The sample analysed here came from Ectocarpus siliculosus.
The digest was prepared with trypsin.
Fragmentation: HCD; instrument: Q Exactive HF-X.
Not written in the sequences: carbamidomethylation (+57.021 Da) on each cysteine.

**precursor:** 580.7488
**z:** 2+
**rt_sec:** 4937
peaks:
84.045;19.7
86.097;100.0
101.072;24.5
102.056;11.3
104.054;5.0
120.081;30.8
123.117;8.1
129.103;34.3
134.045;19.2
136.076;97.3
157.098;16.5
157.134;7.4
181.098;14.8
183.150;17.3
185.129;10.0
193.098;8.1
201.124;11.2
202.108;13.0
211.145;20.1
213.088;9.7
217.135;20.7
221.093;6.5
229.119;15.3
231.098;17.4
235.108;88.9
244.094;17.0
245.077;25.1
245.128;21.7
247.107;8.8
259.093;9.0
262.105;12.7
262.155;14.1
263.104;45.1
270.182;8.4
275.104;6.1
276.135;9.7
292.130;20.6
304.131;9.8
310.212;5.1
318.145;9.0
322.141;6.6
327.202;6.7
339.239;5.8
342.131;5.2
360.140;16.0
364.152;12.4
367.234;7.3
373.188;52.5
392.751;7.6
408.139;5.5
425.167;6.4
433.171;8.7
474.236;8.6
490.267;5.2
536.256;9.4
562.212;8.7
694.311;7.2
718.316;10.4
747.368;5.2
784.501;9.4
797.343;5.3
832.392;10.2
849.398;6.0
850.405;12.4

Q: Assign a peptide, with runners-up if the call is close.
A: DFTPFQYQD, 0.98

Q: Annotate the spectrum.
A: 134.05 (y1), 262.11 (y2), 425.17 (y3), 797.34 (y6), 263.10 (b2), 364.15 (b3), 244.09 (y2-H2O), 245.08 (y2-NH3), 408.14 (y3-NH3), 718.32 (b6-H2O), 235.11 (a2), 373.19 (internal-PFQ), 474.24 (internal-TPFQ), 536.26 (internal-PFQY), 84.05 (immonium Q-NH3), 101.07 (immonium Q), 120.08 (immonium F), 136.08 (immonium Y)